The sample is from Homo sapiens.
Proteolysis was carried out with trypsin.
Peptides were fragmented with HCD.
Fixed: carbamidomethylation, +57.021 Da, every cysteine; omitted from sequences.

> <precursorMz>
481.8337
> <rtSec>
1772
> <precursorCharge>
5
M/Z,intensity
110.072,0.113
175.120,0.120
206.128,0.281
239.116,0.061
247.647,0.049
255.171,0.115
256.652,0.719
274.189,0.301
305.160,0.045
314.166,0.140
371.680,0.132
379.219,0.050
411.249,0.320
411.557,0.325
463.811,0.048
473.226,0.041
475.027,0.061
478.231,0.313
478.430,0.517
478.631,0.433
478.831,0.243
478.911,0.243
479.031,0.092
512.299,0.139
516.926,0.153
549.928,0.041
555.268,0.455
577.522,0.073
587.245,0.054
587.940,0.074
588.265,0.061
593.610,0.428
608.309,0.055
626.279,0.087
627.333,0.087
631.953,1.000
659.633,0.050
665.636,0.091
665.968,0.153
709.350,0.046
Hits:
  RVPRPPEREDSDNDDDTHVR: 99%
Modifications: none
Calculated monoisotopic mass: 2404.1116 Da
Precursor error: +8.5 ppm
Explained intensity: 91%
Protein: Insulin receptor substrate 4 (IRS4, O14654)
Position in protein: 1221-1240
Protein's organism: Homo sapiens
Measured neutral mass: 2404.132 Da
Assignments: imm H 110.072, y1 175.120, y3++ 206.128, internal-TH 239.116, y4-H2O++ 247.647, b4++ 255.171, y4++ 256.652, y2 274.189, y5-H2O++ 305.160, y5++ 314.166, y6++ 371.680, y3 411.249, b10+++ 411.557, precursor-H2O^5 478.231, precursor-NH3^5 478.430, precursor-NH3^5 iso1 478.631, precursor-NH3^5 iso2 478.831, b12+++ 478.911, precursor-NH3^5 iso3 479.031, y4 512.299, b13+++ 516.926, b14+++ 555.268, y10++ 587.245, b15+++ 593.610, b16+++ 631.953, b17+++ 665.636, b17+++ iso1 665.968, b12-NH3++ 709.350